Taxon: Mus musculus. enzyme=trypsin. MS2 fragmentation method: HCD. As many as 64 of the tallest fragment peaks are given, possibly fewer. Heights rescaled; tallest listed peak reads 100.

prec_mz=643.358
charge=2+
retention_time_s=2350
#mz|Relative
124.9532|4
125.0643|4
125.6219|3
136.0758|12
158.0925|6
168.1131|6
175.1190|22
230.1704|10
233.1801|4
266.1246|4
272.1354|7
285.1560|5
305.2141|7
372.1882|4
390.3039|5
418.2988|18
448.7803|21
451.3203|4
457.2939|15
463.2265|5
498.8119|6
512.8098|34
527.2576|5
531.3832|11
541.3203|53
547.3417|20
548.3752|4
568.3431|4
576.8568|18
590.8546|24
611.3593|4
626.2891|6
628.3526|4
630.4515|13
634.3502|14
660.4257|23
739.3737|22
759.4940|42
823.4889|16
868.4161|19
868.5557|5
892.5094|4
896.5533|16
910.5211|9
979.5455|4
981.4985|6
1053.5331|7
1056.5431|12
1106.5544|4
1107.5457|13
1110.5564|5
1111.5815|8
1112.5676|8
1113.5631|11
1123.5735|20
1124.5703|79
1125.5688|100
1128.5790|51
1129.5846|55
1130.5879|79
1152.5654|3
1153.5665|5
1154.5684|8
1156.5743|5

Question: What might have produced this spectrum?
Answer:
- (tmtpro)-LELYSSNR (confidence 99%)

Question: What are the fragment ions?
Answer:
mz,ion
136.0758,immonium Y
158.0925,y1-NH3
175.1190,y1
272.1354,y2-NH3
305.2141,cleaved tag
390.3039,a1
418.2988,b1
463.2265,y4
547.3417,b2
626.2891,y5
634.3502,p-H2O 2+
660.4257,b3
739.3737,y6
823.4889,b4
868.4161,y7
892.5094,b5-H2O
910.5211,b5
979.5455,b6-H2O

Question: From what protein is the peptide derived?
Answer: Transmembrane 9 superfamily member 4 (Tm9sf4, Q8BH24), residues 144 to 151.

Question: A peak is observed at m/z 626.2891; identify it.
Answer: m/z 626.2891 represents y5, namely the last 5 residues (YSSNR), charge 1+.

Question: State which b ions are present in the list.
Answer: b1, b2, b3, b4 and b5.